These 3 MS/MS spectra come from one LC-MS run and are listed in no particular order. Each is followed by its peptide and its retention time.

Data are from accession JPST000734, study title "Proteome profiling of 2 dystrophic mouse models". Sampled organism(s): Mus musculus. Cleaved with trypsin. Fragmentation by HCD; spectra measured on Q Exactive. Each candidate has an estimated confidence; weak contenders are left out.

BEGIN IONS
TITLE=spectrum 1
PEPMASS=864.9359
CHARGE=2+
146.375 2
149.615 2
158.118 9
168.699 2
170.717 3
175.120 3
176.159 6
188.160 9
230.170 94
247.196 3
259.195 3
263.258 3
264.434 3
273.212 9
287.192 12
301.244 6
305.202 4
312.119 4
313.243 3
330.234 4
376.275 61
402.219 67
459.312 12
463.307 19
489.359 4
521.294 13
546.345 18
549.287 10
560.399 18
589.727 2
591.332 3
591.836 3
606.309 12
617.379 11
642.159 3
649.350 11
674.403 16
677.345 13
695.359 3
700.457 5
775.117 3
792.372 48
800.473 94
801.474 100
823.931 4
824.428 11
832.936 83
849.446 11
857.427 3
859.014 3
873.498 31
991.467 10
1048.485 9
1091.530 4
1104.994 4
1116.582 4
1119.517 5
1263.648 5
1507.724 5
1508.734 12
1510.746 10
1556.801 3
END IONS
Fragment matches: 376.28 is y1, 463.31 is y2, 287.19 is b1, 402.22 is b2, 549.29 is b3, 606.31 is b4, 677.35 is b5, 792.37 is b6, 991.47 is b8, 1048.49 is b9, 1119.52 is b10, 546.35 is y3-CH4SO, 617.38 is y4-CH4SO, 674.40 is y5-CH4SO, 873.50 is y7-CH4SO, 1116.58 is y10-CH4SO, 1263.65 is y11-CH4SO, 259.20 is a1, 521.29 is a3, 649.35 is a5, 1091.53 is a10, 832.94 is prec-CH4SO++, 230.17 is cleaved tag
Potential peptides:
- [TMT6plex]-GDFGADAQGAM[Oxidation]SK[TMT6plex] (prob. 99%)
RT (min): 32.0

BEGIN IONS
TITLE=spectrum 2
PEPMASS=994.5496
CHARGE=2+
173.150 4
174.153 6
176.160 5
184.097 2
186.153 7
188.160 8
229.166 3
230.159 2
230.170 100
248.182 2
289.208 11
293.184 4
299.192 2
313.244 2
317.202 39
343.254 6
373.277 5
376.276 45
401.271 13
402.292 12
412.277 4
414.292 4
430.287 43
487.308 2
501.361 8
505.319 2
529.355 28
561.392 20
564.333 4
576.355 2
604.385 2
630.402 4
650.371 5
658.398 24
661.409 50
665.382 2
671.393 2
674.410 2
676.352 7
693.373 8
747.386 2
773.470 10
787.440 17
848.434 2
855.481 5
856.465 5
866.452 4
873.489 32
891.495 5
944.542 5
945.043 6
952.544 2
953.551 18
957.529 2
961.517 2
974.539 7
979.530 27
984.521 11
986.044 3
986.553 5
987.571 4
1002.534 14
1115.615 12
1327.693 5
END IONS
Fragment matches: 376.28 is y1, 604.39 is y2, 661.41 is y3, 873.49 is y5, 317.20 is b1, 430.29 is b2, 529.36 is b3, 658.40 is b4, 787.44 is b5, 1002.53 is b7, 1115.62 is b8, 1327.69 is b10, 855.48 is y5-H2O, 412.28 is b2-H2O, 856.47 is b6-H2O, 984.52 is b7-H2O, 289.21 is a1, 402.29 is a2, 501.36 is a3, 630.40 is a4, 974.54 is a7, 986.04 is prec-NH3++, 230.17 is cleaved tag, 986.55 is prec-NH3++ 13C
Potential peptides:
- [TMT6plex]-SLVEESQLPDGK[Succinyl]K[TMT6plex] (prob. 90%)
RT (min): 44.4

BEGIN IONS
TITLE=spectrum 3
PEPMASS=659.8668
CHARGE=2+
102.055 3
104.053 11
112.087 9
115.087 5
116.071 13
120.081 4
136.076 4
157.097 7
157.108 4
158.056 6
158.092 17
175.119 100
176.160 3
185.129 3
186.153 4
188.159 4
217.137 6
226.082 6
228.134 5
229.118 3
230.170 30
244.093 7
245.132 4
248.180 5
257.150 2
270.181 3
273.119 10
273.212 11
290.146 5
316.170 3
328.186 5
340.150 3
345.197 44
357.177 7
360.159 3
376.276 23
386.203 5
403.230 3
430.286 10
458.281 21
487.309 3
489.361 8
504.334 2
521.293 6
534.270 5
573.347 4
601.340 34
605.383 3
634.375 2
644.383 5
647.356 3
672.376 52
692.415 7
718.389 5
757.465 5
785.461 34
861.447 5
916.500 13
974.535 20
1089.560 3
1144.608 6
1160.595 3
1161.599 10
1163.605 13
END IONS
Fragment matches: 175.12 is y1, 290.15 is y2, 403.23 is y3, 534.27 is y4, 647.36 is y5, 718.39 is y6, 861.45 is y7, 974.54 is y8, 345.20 is b1, 458.28 is b2, 601.34 is b3, 672.38 is b4, 785.46 is b5, 916.50 is b6, 1144.61 is b8, 157.11 is y1-H2O, 158.09 is y1-NH3, 273.12 is y2-NH3, 386.20 is y3-NH3, 430.29 is a2, 573.35 is a3, 644.38 is a4, 757.47 is a5, 185.13 is int. AL, 217.14 is int. LM-CO, 229.12 is int. LD, 245.13 is int. LM, 257.15 is int. LE[Methyl], 316.17 is int. ALM, 328.19 is int. LE[Methyl]A, 360.16 is int. MLD, 104.05 is imm(M), 112.09 is imm(R-NH3), 230.17 is cleaved tag
Potential peptides:
- [TMT6plex]-DLE[Methyl]ALMLDR (prob. 90%)
RT (min): 57.2